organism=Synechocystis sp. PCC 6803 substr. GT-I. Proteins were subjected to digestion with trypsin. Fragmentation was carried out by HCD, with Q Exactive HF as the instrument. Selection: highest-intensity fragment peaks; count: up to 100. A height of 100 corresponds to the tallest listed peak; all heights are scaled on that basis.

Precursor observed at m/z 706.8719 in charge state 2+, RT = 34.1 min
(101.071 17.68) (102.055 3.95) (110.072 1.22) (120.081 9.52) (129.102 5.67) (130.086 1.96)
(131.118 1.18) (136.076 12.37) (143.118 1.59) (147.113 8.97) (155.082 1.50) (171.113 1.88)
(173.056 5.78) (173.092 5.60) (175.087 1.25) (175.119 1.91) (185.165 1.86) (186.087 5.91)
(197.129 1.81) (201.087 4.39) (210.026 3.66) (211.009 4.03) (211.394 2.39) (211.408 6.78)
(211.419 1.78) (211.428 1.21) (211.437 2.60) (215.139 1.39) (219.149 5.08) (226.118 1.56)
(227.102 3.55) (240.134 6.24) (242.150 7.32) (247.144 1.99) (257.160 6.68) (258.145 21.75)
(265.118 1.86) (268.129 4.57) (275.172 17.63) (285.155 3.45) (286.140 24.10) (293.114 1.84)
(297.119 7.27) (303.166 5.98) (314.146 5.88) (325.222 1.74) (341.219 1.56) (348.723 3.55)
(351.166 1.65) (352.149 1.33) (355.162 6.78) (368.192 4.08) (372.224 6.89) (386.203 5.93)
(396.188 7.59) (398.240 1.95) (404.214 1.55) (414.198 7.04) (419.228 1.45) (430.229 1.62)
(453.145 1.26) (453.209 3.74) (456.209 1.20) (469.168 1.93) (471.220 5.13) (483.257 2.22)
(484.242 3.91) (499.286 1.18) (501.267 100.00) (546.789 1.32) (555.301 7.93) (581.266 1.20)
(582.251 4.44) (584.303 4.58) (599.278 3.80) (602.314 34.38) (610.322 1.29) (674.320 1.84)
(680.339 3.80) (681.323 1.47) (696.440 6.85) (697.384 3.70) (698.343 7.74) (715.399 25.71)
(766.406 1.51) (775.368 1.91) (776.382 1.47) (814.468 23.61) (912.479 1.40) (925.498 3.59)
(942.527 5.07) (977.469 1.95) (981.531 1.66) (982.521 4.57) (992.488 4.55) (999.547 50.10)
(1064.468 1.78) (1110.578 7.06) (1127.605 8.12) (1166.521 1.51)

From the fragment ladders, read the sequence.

The precursor ion at m/z 706.8719 carries charge 2+, so its neutral mass is 1411.729 Da.

With water plus a proton (19.018) as the starting point, the y ladder from the C-terminus reads:
y1 147.113: +128.095 = K
y2 275.172: +128.059 = Q
y3 404.214: +129.042 = E
y4 501.267: +97.053 = P
y5 602.314: +101.047 = T
y6 715.399: +113.085 = L/I
y7 814.468: +99.069 = V
y8 942.527: +128.059 = Q
y9 999.547: +57.020 = G
y10 1127.605: +128.058 = Q
From the last y ion to the intact peptide (MH+): 285.13 = a gap consistent with E + R, or V + W

In the b series, reading runs from the N-terminus and begins at a proton (1.007):
b2 173.056: +172.049 = a gap consistent with D + G
b3 286.140: +113.084 = L/I
b4 414.198: +128.058 = Q
b5 471.220: +57.022 = G
b6 599.278: +128.058 = Q
b7 698.343: +99.065 = V
b9 912.479: +214.136 = a gap consistent with L/I + T

That gives [gap 172.049]LQGQVLTPEQK; these steps do not settle the rest. Any L could be I.

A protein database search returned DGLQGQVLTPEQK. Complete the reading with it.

DG weighs 172.048, for the gap of 172.049.
Whole peptide: calculated 1411.731 Da, measured 1411.729.

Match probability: 0.99
Peak labels: 147.113 = y1 | 275.172 = y2 | 404.214 = y3 | 501.267 = y4 | 602.314 = y5 | 715.399 = y6 | 814.468 = y7 | 942.527 = y8 | 999.547 = y9 | 1127.605 = y10 | 173.056 = b2 | 286.140 = b3 | 414.198 = b4 | 471.220 = b5 | 599.278 = b6 | 698.343 = b7 | 912.479 = b9 | 129.102 = y1-H2O | 130.086 = y1-NH3 | 257.160 = y2-H2O | 386.203 = y3-H2O | 483.257 = y4-H2O | 484.242 = y4-NH3 | 584.303 = y5-H2O | 697.384 = y6-H2O | 925.498 = y8-NH3 | 981.531 = y9-H2O | 982.521 = y9-NH3 | 1110.578 = y10-NH3 | 555.301 = y10-H2O^2 | 268.129 = b3-H2O | 396.188 = b4-H2O | 453.209 = b5-H2O | 581.266 = b6-H2O | 582.251 = b6-NH3 | 680.339 = b7-H2O | 681.323 = b7-NH3 | 258.145 = a3 | 143.118 = internal-GL-CO | 171.113 = internal-GL | 186.087 = internal-QG | 197.129 = internal-LT-H2O | 215.139 = internal-LT | 227.102 = internal-PE | 242.150 = internal-LQ | 285.155 = internal-GQV | 314.146 = internal-QGQ | 341.219 = internal-QVL | 355.162 = internal-PEQ | 398.240 = internal-GQVL | 456.209 = internal-TPEQ | 101.071 = Q immonium | 102.055 = E immonium